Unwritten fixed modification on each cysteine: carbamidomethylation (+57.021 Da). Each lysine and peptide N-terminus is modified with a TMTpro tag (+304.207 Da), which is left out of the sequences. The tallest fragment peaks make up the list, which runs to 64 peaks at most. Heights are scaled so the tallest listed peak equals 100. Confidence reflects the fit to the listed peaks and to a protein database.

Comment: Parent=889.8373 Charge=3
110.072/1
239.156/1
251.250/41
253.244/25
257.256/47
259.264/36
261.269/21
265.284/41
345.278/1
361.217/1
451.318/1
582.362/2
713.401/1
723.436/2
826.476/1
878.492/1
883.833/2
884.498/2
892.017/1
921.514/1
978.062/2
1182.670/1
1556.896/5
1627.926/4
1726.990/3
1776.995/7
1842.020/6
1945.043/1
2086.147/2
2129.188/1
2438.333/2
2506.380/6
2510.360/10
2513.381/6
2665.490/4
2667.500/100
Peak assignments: 451.318: y1 | 582.362: y2 | 713.401: y3 | 723.436: b4 | 826.476: y4 | 878.492: y10-17^2 | 883.833: prec-18^3 | 921.514: b12^2 | 978.062: b13^2 | 1556.896: b9 | 1627.926: b10 | 1726.990: b11 | 1842.020: b12 | 1945.043: y12 | 2086.147: b14 | 2129.188: y14 | 2667.500: prec
Call: FSALTANKDAVDLMMK - 0.90
Precursor error: -2.1 ppm | Bonds covered: 9 of 15 | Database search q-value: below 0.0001 | Measured neutral mass: 2666.490 Da

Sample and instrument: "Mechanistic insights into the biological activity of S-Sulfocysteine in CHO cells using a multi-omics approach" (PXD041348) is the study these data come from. This sample is of Cricetulus griseus origin. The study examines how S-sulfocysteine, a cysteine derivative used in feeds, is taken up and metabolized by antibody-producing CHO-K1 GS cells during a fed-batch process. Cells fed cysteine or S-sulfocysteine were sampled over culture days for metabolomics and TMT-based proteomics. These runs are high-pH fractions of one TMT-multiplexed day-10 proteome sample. Cell pellets lysed in RIPA, reduced/alkylated, on-bead trypsin digestion (KingFisher), TMTpro 16plex labeling, mixed, high-pH reversed-phase fractionation; nanoLC on Aurora C18 column with timsTOF Pro in DDA-PASEF positive mode. Sample details: run type: fraction series; strain: CHO-K1 GS; material: cells; extract: tryptic peptides, high pH reversed-phase fraction; fraction: fraction 4. Digestion was done with trypsin. Instrument | timsTOF Pro.